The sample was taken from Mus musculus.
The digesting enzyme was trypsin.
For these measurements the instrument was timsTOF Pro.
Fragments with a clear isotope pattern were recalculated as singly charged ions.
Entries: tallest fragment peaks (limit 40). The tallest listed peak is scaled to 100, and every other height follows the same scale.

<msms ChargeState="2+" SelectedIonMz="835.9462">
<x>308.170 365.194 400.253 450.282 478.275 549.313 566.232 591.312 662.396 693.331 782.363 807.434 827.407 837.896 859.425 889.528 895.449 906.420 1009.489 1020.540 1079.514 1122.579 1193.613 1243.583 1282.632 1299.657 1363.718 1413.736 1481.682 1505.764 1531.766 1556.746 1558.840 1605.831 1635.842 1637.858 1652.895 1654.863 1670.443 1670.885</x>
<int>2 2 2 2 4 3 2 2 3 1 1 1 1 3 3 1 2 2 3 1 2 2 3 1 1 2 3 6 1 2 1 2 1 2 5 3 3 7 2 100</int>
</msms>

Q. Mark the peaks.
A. 782.363 y6, 895.449 y7, 1009.489 y8, 1122.579 y9, 1193.613 y10, 1363.718 y12, 807.434 y14²⁺, 308.170 b3, 365.194 b4, 478.275 b5, 549.313 b6, 662.396 b7, 889.528 b9, 450.282 a5, 1670.885 precursor

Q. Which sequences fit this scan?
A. GHLGLAINLITYDDR
Probability: 0.99
Other candidates: nothing close

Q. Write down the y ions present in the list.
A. y6, y7, y8, y9, y10, y12 and y14.

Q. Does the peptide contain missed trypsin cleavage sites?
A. No missed sites.